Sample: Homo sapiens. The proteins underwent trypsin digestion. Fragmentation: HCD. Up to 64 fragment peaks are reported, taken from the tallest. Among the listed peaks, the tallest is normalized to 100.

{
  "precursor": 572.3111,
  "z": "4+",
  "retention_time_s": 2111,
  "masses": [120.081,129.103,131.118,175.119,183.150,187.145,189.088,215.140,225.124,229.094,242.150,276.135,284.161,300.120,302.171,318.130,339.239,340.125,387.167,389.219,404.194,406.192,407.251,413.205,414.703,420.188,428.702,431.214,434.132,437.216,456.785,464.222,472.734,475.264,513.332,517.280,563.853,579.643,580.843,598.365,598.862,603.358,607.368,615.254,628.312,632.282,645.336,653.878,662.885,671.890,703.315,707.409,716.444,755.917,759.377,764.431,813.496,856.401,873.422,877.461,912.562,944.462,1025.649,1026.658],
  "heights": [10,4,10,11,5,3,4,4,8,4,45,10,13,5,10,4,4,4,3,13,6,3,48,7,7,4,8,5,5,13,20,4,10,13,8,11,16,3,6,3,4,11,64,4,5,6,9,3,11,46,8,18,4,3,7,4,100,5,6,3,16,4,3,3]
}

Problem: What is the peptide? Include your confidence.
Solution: LQFQQNNAESTIVPIKGKDR 99%

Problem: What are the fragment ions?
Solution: {"120.081": "imm F", "175.119": "y1", "187.145": "internal TI-CO", "189.088": "internal ST", "215.140": "internal TI", "225.124": "b2-NH3", "229.094": "internal NN", "242.150": "b2", "276.135": "internal QF", "284.161": "internal STI-H2O", "300.120": "internal EST-H2O", "302.171": "internal STI", "318.130": "internal EST", "339.239": "internal PIK", "389.219": "b3", "404.194": "internal QFQ", "407.251": "y7^2+", "431.214": "internal ESTI", "456.785": "y8^2+", "475.264": "y4", "513.332": "y9^2+", "517.280": "b4", "563.853": "y10^2+", "598.365": "y11-H2O^2+", "598.862": "y11-H2O^2+ isotope", "603.358": "y5", "607.368": "y11^2+", "628.312": "b5-NH3", "645.336": "b5", "662.885": "y12-H2O^2+", "671.890": "y12^2+", "707.409": "y13^2+", "716.444": "y6", "755.917": "y14-NH3^2+", "759.377": "b6", "764.431": "y14^2+", "813.496": "y7", "856.401": "b7-NH3", "873.422": "b7", "912.562": "y8", "944.462": "b8", "1025.649": "y9", "1026.658": "y9 isotope"}

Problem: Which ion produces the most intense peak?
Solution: What appears at m/z 813.496 is y7, namely the last 7 residues (PIKGKDR), charge 1+.

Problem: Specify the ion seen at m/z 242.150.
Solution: Ion b2 is the peak at m/z 242.150: the first 2 residues (LQ), charge 1+.

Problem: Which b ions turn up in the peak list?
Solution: b2, b3, b4, b5, b6, b7 and b8.

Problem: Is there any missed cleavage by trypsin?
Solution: 2, C-terminal to K16 and K18.